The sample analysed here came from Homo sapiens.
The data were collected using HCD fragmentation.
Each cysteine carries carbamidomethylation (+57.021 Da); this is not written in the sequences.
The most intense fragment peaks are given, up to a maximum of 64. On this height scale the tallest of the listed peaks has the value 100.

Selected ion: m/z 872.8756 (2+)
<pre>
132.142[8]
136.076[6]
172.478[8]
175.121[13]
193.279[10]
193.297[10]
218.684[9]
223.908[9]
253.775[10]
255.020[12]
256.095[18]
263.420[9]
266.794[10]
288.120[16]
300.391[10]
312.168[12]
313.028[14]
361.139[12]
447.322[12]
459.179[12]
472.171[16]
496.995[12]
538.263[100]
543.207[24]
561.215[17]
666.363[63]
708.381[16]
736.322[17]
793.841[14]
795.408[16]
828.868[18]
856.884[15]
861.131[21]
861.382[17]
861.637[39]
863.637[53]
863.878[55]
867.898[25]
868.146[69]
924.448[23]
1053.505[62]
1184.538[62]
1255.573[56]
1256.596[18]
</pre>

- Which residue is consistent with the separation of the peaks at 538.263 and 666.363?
  Taking the difference yields 128.100, in agreement with lysine (K), residue mass 128.095.

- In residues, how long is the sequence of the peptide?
  16 residues long.

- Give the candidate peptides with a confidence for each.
  GTDSQ(deam)AMEEEKPEGHV (prob. 99%)

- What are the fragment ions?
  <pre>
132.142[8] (?)
136.076[6] (?)
172.478[8] (?)
175.121[13] (?)
193.279[10] (?)
193.297[10] (?)
218.684[9] (?)
223.908[9] (?)
253.775[10] (?)
255.020[12] (?)
256.095[18] (b3-H2O)
263.420[9] (?)
266.794[10] (?)
288.120[16] (internal-SQ(deam)A)
300.391[10] (?)
312.168[12] (y3)
313.028[14] (?)
361.139[12] (b4)
447.322[12] (?)
459.179[12] (?)
472.171[16] (b5-H2O)
496.995[12] (?)
538.263[100] (y5)
543.207[24] (b6-H2O)
561.215[17] (b6)
666.363[63] (y6)
708.381[16] (?)
736.322[17] (y13++)
793.841[14] (y14++)
795.408[16] (y7)
828.868[18] (?)
856.884[15] (?)
861.131[21] (?)
861.382[17] (?)
861.637[39] (?)
863.637[53] (?)
863.878[55] (prec-H2O++)
867.898[25] (?)
868.146[69] (?)
924.448[23] (y8)
1053.505[62] (y9)
1184.538[62] (y10)
1255.573[56] (y11)
1256.596[18] (?)
</pre>

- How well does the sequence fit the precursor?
  The calculated value is m/z 872.8702, and the resulting error is +6.2 ppm.